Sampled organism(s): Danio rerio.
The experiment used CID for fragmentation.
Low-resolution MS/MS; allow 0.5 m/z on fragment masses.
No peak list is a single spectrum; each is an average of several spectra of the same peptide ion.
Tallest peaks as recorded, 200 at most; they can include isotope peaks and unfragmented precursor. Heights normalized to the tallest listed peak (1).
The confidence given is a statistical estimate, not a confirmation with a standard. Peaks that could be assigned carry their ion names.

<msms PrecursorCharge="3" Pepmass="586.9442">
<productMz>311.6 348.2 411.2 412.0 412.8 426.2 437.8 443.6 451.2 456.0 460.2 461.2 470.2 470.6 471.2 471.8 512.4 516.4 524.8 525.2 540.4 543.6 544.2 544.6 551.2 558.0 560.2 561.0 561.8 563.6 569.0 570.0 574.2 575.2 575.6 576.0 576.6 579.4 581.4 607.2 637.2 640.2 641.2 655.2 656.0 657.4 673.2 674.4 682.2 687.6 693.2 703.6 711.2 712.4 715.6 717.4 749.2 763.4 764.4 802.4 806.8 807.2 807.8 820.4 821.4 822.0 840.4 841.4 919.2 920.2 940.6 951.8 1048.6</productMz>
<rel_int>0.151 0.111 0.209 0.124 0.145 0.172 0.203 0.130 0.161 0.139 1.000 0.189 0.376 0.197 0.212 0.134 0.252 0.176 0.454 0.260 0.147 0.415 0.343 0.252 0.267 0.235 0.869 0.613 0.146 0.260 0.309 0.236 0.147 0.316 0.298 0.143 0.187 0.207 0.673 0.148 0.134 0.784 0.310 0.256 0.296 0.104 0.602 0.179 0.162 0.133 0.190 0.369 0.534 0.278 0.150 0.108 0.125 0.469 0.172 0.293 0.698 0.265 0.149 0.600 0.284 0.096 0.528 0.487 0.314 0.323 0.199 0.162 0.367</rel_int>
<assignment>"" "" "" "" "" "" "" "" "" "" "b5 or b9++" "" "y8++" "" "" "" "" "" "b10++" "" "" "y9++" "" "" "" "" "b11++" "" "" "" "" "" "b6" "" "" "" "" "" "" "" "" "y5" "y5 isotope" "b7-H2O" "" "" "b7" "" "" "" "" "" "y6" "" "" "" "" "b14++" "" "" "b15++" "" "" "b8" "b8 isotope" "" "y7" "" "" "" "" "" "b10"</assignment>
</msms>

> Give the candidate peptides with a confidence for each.
  VGSSENVFVEAQDYSK (99%)

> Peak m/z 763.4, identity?
The peak at m/z 763.4 is the ion b14++, which here means the first 14 residues (VGSSENVFVEAQDY), charge 2+.

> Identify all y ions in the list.
y5, y6, y7, y8 and y9.